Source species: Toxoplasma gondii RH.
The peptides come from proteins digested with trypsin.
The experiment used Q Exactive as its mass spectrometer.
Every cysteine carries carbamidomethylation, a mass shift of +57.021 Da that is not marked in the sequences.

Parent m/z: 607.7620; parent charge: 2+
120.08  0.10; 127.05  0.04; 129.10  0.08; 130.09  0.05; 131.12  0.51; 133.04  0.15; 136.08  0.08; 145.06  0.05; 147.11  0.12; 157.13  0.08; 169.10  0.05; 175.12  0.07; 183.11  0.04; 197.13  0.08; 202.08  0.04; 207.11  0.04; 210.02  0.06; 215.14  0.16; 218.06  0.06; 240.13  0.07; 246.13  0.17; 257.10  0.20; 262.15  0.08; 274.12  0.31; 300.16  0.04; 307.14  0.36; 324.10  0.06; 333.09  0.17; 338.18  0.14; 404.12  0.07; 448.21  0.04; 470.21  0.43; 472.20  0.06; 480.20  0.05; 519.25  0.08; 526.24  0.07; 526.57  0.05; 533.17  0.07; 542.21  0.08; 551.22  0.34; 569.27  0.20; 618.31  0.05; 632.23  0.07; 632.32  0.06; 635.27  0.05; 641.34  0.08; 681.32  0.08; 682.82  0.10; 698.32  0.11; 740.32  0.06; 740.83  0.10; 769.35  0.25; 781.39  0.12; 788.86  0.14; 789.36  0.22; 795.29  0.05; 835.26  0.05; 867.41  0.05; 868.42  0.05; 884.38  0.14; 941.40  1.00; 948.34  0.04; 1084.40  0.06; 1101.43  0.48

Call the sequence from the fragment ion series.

Precursor neutral mass is 1213.509 Da (m/z 607.7620, charge state 2+).

With water plus a proton (19.018) as the starting point, the y ladder from the C-terminus reads:
y1 147.11: +128.09 = K
y2 307.14: +160.03 = C(+57.02)
y3 470.21: +163.07 = Y
y4 569.27: +99.06 = V
y5 698.32: +129.05 = E
y6 769.35: +71.03 = A
y7 884.38: +115.03 = D
y8 941.40: +57.02 = G
y9 1101.43: +160.03 = C(+57.02)
Last y ion to MH+: 113.09 = L/I

Matched to ICGDAEVYCK, 1213.511 Da calc. The masses do not tell L from I, so that choice is not read from the ladders.

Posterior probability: 99%
Peaks accounted for: 129.10: y1-H2O | 130.09: y1-NH3 | 133.04: imm(C(cam)) | 136.08: imm(Y) | 147.11: y1 | 218.06: internal CG | 246.13: a2 | 274.12: b2 | 300.16: internal AEV | 307.14: y2 | 324.10: internal YC | 333.09: internal CGD | 404.12: internal CGDA | 470.21: y3 | 542.21: y9-H2O++ | 551.22: y9++ | 569.27: y4 | 698.32: y5 | 769.35: y6 | 884.38: y7 | 941.40: y8 | 1084.40: y9-NH3 | 1101.43: y9